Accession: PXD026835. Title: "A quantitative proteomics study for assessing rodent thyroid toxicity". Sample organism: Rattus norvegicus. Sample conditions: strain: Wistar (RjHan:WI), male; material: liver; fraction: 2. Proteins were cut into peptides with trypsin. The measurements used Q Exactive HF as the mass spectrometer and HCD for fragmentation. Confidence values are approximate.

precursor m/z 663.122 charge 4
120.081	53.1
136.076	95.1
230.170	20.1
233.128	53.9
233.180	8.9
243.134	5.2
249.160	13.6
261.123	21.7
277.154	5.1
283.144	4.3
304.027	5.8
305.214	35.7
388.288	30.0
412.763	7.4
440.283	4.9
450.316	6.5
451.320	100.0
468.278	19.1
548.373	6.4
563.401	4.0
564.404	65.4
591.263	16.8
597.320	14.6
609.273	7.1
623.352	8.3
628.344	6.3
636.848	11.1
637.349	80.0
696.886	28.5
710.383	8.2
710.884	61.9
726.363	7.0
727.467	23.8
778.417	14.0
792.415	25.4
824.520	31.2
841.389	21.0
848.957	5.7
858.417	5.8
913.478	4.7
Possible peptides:
  [TMTpro]-YEEDK[TMTpro]FYLEPYLK[TMTpro] (99%)
Mods: a TMTpro tag on the N-terminus, a TMTpro tag on K5 and a TMTpro tag on K13
Theoretical neutral mass: 2648.4559 Da
Explained intensity: 80%
Bonds covered: 12 of 12
Identified fragments:
120.081	53.1 = imm(F)
136.076	95.1 = imm(Y)
230.170	20.1 = ?
233.128	53.9 = int(PY-CO)
233.180	8.9 = ?
243.134	5.2 = int(LE)
249.160	13.6 = int(YL-CO)
261.123	21.7 = int(PY)
277.154	5.1 = int(YL)
283.144	4.3 = ?
304.027	5.8 = ?
305.214	35.7 = intact tag
388.288	30.0 = ?
412.763	7.4 = y4^2
440.283	4.9 = a1
450.316	6.5 = ?
451.320	100.0 = y1
468.278	19.1 = b1
548.373	6.4 = ?
563.401	4.0 = ?
564.404	65.4 = y2
591.263	16.8 = ?
597.320	14.6 = b2
609.273	7.1 = ?
623.352	8.3 = ?
628.344	6.3 = b5-H2O^2
636.848	11.1 = ?
637.349	80.0 = b5^2
696.886	28.5 = ?
710.383	8.2 = ?
710.884	61.9 = b6^2
726.363	7.0 = b3
727.467	23.8 = y3
778.417	14.0 = ?
792.415	25.4 = b7^2
824.520	31.2 = y4
841.389	21.0 = b4
848.957	5.7 = b8^2
858.417	5.8 = ?
913.478	4.7 = b9^2